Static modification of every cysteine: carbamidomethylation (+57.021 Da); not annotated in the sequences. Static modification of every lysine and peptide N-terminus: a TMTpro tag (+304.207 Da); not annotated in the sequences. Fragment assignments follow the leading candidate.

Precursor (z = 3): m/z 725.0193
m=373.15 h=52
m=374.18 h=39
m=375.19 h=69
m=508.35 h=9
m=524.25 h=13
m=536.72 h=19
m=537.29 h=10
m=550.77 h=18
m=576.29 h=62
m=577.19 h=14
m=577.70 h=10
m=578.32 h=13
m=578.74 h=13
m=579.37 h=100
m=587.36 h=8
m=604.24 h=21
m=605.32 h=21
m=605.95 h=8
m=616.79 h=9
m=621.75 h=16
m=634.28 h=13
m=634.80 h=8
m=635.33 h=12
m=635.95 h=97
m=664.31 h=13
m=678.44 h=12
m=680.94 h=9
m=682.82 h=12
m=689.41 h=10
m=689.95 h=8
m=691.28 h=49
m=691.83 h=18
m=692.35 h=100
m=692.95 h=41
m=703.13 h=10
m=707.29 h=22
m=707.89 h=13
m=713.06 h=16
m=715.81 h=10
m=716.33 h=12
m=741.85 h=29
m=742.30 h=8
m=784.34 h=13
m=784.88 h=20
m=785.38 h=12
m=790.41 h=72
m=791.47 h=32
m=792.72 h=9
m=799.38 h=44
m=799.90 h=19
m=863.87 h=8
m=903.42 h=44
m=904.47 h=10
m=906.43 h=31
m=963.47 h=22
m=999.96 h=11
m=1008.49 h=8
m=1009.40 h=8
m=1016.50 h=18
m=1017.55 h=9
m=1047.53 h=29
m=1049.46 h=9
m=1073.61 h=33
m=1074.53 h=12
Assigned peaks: 576.29: y_6, 691.28: y_7, 790.41: y_8, 903.42: y_9, 1016.50: y_10, 1073.61: y_11, 537.29: y_11²⁺, 605.95: y_12²⁺, 634.28: y_13²⁺, 691.83: y_14²⁺, 784.88: y_16²⁺, 605.32: b_3, 906.43: b_6, 963.47: b_7, 550.77: b_8²⁺, 579.37: b_9²⁺, 635.95: b_10²⁺, 741.85: b_12²⁺, 799.38: b_13²⁺, 999.96: b_18²⁺, 587.36: b_3-H2O, 577.19: y_6+i, 904.47: y_9+i, 1017.55: y_10+i, 1074.53: y_11+i
Candidate sequences:
1) QGDADDGHGLIVDGAGTDR | 99%
Modifications: only the fixed ones
Elemental formula: C82[13C]7H142N26[15N]2O35
Calculated monoisotopic mass: 2172.0368 Da
Precursor error: -0.3 ppm
Explained intensity: 51%
Bonds covered: 11 of 18
Taxon: Streptomyces formicae
Residues whose order the peaks leave open: Q1-D3, A4-D5, G14-D18

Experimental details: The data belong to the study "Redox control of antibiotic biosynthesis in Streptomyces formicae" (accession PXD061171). This sample is of Streptomyces formicae origin. Conditions of this sample: material: whole-cell biomass; medium: SFM agar; time: 5 days growth. The digesting enzyme was trypsin. Acquisition details: instrument Orbitrap Eclipse, fragmentation CID. Fragments were measured at unit resolution, so match them within 0.5 m/z.